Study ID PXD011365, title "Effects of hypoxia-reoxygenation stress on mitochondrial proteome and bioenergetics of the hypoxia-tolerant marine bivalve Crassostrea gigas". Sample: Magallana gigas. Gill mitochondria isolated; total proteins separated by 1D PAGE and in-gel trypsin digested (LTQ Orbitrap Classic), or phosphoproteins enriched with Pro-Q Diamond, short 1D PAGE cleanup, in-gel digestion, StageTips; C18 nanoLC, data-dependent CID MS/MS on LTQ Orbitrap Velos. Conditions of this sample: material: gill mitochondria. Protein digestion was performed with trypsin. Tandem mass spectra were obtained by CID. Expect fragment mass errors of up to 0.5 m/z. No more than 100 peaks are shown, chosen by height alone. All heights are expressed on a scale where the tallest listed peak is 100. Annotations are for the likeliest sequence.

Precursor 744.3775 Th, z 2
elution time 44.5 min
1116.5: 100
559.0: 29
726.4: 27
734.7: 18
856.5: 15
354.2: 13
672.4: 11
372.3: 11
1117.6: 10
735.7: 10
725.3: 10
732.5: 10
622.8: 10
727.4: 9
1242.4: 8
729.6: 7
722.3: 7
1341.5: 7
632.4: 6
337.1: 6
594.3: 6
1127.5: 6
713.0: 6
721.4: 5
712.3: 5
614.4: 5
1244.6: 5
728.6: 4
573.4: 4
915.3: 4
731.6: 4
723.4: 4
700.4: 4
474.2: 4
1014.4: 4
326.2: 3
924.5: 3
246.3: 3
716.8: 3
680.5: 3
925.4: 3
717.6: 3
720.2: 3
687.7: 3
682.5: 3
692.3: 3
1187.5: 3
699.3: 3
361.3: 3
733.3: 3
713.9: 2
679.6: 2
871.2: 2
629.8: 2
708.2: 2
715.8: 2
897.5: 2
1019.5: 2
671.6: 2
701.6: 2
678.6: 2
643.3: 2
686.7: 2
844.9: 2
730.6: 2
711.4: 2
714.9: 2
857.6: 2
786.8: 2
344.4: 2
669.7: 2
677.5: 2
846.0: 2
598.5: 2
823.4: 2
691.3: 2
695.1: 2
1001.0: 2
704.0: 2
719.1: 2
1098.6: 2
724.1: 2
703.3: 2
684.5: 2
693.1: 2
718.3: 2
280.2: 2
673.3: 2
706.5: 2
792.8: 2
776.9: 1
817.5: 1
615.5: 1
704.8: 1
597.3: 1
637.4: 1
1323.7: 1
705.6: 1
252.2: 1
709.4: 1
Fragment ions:
m/z 1116.5: y10
m/z 559.0: y10++
m/z 856.5: y8
m/z 354.2: b5-H2O
m/z 672.4: y13++
m/z 372.3: b5
m/z 1117.6: y10 iso1
m/z 622.8: y12++
m/z 1242.4: b13
m/z 1341.5: b14
m/z 632.4: b7
m/z 594.3: y11++
m/z 1127.5: b12
m/z 1244.6: y12
m/z 573.4: y5
m/z 915.3: b10
m/z 474.2: y4
m/z 1014.4: b11
m/z 246.3: y2
m/z 1187.5: y11
m/z 361.3: y3
m/z 857.6: y8 iso1
Proposed peptide: GSVGAPM(diox)PGEVIDVK
Confidence: probable
Modifications: dioxidation on M7
Elemental formula: C63H106N16O23S
Calculated monoisotopic mass: 1486.7337 Da
Matched intensity: 50%
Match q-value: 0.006
Measured neutral mass: 1486.740 Da
Residues the ladder does not order: G1-S2, P6-M7, P8-E10